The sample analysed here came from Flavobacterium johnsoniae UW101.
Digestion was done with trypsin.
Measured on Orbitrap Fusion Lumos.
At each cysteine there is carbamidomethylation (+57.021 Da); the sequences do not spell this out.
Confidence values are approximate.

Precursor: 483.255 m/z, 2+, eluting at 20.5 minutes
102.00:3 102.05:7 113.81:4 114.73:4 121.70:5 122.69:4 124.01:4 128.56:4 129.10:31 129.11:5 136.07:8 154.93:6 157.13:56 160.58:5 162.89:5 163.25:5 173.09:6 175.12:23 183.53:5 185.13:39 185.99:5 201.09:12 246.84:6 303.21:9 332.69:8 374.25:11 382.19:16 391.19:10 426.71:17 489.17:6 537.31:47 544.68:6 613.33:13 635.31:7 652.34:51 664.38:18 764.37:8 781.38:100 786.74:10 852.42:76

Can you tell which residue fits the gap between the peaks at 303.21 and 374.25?
The gap is 71.04, which matches alanine (A), residue mass 71.04.

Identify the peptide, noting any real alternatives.
LAEDYAKR
Confidence: 0.99

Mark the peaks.
102.05 [imm E] | 136.07 [imm Y] | 157.13 [a2] | 173.09 [int AE-CO] | 175.12 [y1] | 185.13 [b2] | 201.09 [int AE] | 303.21 [y2] | 374.25 [y3] | 382.19 [y6-H2O²⁺] | 391.19 [y6²⁺] | 426.71 [y7²⁺] | 537.31 [y4] | 635.31 [y5-NH3] | 652.34 [y5] | 781.38 [y6] | 852.42 [y7]

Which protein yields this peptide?
Oxidoreductase domain protein (Fjoh_1312, A5FKD1), residues 41 to 48.